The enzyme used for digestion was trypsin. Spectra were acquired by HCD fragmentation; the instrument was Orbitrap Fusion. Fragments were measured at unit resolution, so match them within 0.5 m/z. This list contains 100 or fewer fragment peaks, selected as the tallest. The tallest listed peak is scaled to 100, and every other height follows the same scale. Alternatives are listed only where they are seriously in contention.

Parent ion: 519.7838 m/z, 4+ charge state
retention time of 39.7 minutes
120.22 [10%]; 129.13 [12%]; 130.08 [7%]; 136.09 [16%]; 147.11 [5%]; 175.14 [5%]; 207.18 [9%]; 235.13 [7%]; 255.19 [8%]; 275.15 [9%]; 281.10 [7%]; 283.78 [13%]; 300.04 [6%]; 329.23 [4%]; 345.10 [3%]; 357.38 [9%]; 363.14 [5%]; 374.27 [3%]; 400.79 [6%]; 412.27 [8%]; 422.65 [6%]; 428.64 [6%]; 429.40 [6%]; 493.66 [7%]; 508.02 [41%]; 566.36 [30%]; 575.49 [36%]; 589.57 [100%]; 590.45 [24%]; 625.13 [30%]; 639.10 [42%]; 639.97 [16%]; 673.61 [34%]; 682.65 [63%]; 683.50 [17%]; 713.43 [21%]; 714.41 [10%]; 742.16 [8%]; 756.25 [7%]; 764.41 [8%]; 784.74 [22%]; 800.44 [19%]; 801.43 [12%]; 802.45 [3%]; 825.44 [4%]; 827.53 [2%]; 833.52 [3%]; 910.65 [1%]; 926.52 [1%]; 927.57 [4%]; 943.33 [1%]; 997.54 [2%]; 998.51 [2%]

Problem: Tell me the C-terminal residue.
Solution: Lysine [K].

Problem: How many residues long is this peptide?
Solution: It has 19 residues.

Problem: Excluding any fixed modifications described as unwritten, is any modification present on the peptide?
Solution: No, there is none to report.

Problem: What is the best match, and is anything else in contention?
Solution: RFVEVGRVAYVSFGPHAGK (confidence 0.99)

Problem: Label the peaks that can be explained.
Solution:
m/z 120.22: immonium F
m/z 129.13: a1 or y1-H2O
m/z 136.09: immonium Y
m/z 147.11: y1
m/z 255.19: y5^2
m/z 275.15: y3
m/z 283.78: y6^2
m/z 357.38: y7^2
m/z 400.79: y8^2
m/z 412.27: y4
m/z 508.02: b9^2
m/z 566.36: y6
m/z 589.57: b10^2
m/z 625.13: b17^3
m/z 639.10: b11^2
m/z 673.61: b12-H2O^2
m/z 682.65: b12^2
m/z 713.43: y7
m/z 714.41: y7 iso1
m/z 756.25: b13^2
m/z 784.74: b14^2
m/z 800.44: y8
m/z 801.43: y8 iso1
m/z 827.53: b7-NH3

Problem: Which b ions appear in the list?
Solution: b9, b10, b11, b12, b13, b14 and b17.